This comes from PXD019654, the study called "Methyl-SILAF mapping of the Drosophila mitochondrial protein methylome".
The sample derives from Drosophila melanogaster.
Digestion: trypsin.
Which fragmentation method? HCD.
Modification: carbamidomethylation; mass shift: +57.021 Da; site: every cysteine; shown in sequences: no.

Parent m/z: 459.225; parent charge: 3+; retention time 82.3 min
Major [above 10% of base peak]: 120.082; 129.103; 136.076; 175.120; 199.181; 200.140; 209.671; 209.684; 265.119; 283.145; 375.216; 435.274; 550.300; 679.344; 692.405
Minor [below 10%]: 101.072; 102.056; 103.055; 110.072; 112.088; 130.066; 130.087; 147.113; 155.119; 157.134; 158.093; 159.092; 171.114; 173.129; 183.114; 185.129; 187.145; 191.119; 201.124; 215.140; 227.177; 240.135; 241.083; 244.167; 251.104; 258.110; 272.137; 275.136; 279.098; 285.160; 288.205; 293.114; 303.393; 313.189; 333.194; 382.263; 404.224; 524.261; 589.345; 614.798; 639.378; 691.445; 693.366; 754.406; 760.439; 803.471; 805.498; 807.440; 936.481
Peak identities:
175.120  y1 +R
288.205  y2 +I
435.274  y3 +F
550.300  y4 +D
679.344  y5 +E
807.440  y6 +K
404.224  y6++
936.481  y7 +E
614.798  y9++ +YE
158.093  y1-NH3
524.261  y8-H2O++
283.145  a2
265.119  internal YE-CO
293.114  internal YE
102.056  immonium E
112.088  immonium R-NH3
120.082  immonium F
136.076  immonium Y
Top candidate: FYEEKEDFIR
ID confidence: 99%
Modifications: none
Chemical formula: C64H90N14O20
Theoretical neutral mass: 1374.6456 Da
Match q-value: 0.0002
Residues the ladder does not order: Y2-E3